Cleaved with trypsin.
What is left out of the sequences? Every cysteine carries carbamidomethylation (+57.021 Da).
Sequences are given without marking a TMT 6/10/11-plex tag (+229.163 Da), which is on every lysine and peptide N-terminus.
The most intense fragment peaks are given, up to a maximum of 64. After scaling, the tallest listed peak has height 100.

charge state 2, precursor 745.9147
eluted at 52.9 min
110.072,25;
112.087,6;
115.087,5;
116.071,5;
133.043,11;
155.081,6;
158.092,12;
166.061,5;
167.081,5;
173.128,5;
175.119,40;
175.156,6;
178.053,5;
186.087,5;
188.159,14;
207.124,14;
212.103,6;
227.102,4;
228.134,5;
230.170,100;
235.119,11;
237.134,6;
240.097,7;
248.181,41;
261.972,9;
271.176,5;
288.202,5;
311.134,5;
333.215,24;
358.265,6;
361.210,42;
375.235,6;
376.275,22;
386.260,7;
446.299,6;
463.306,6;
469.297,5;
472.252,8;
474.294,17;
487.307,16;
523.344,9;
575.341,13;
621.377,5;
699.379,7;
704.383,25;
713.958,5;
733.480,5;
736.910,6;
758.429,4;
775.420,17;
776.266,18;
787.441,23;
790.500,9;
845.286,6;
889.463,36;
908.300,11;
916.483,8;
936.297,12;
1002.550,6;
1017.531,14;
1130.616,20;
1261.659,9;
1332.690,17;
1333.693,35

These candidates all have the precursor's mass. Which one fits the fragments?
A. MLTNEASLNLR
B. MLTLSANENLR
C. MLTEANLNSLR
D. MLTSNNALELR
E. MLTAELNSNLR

C, which is MLTEANLNSLR.

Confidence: 99%
Fragment matches:
112.09	immonium R-NH3
158.09	y1-NH3
175.12	y1
230.17	intact tag
271.18	y2-NH3
288.20	y2
333.22	a1
361.21	b1
375.24	y3
446.30	a2
472.25	y4-NH3
474.29	b2
575.34	b3
699.38	y6-NH3
704.38	b4
736.91	precursor-H2O²⁺
775.42	b5
787.44	y7
889.46	b6
916.48	y8
1002.55	b7
1017.53	y9
1130.62	y10